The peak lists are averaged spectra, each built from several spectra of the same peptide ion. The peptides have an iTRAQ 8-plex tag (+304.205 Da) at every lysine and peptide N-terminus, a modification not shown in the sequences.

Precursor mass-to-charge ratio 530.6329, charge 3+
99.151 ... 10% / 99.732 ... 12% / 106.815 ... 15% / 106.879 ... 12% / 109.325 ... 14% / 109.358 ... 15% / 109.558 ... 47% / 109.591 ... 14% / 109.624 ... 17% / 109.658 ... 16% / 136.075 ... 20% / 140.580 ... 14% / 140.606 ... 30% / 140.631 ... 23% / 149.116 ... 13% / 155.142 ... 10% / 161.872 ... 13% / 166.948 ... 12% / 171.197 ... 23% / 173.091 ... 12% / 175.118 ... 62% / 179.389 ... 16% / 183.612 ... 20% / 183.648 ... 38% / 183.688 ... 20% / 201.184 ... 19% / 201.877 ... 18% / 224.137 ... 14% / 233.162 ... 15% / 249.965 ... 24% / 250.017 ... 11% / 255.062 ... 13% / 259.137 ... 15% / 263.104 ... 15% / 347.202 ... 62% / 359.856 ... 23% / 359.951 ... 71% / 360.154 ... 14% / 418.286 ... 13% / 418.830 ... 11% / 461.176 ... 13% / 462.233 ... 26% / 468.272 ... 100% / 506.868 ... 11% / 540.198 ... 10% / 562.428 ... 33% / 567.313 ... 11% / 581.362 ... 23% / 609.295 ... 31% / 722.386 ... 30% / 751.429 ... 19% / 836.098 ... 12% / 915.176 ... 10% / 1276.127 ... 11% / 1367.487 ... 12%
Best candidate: YLSTVLFDATR (very high, 99%)
Modifications: only the fixed ones | Theoretical neutral mass: 1588.8768 Da | Bond coverage: 7 of 10 | Taxon: Arabidopsis thaliana | Order not fixed by the main ion series: S3-V5, A9-T10
Fragment annotation: 136.075 -> immonium Y, 175.118 -> y_1, 259.137 -> y_2-NH3, 347.202 -> y_3, 462.233 -> y_4, 468.272 -> b_1, 581.362 -> b_2, 609.295 -> y_5, 722.386 -> y_6, 751.429 -> b_4-H2O

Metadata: Derived from Arabidopsis thaliana. Fragmentation used: HCD.